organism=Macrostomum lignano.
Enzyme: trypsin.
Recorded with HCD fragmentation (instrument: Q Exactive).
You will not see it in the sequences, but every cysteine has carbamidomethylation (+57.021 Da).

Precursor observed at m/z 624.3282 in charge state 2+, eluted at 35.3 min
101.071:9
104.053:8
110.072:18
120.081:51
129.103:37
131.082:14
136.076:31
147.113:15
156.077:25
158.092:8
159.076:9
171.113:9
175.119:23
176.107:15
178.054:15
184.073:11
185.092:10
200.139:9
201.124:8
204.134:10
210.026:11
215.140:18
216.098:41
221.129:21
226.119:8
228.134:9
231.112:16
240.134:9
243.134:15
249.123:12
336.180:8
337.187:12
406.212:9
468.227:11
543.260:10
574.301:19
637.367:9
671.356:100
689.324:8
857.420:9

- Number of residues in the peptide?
  The peptide has 12 residues.

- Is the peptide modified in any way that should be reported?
  Negative.

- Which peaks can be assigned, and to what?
  m/z 147.113: y1 +K
m/z 204.134: y2 +G
m/z 406.212: y4 +AM
m/z 574.301: y6 +PA
m/z 671.356: y7 +P
m/z 336.180: y7^2+
m/z 249.123: b2 +FT
m/z 129.103: y1-H2O
m/z 231.112: b2-H2O
m/z 221.129: a2
m/z 240.134: internal PAA
m/z 337.187: internal PPAA
m/z 468.227: internal PPAAM
m/z 104.053: Imm-M
m/z 120.081: Imm-F

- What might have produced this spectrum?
  FTTNLPPAAMGK, 0.99

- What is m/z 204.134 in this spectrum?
  The signal at m/z 204.134 is annotated y2: the last 2 residues (GK), charge 1+.

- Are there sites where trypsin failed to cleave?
  The peptide contains none.

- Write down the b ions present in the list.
  b2.

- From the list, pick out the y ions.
  y1, y2, y4, y6 and y7.